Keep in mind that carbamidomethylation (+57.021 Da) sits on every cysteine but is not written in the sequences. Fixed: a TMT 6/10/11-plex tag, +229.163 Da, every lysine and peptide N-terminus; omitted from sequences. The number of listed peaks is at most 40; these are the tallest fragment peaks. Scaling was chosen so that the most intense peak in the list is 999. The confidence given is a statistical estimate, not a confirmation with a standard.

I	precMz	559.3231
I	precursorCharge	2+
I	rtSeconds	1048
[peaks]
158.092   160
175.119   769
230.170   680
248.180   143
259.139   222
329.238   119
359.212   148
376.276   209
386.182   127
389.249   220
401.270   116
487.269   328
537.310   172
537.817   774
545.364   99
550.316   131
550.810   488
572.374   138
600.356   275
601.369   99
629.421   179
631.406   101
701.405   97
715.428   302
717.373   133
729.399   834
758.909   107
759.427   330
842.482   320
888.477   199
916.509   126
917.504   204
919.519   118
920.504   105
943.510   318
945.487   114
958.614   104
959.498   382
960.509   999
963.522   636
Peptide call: EQIEITR (near certain, 98%)
Calculated monoisotopic mass: 1116.6342 Da
Precursor mass error: -2.3 ppm
Intensity explained: 45%
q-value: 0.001
Residues the ladder does not order: none
Interpreted peaks: 158.092 -> y1-NH3, 175.119 -> y1, 230.170 -> intact tag, 259.139 -> y2-NH3, 359.212 -> b1, 389.249 -> y3, 487.269 -> b2, 550.316 -> precursor-H2O(2+), 550.810 -> precursor-NH3(2+), 600.356 -> b3, 701.405 -> a4, 729.399 -> b4, 759.427 -> y6, 842.482 -> b5

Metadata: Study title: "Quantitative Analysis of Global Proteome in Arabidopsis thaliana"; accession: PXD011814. Biological source: Arabidopsis thaliana. Conditions of this sample: material: seedling. Proteolysis: trypsin. The instrument was Q Exactive, and the fragmentation method was HCD.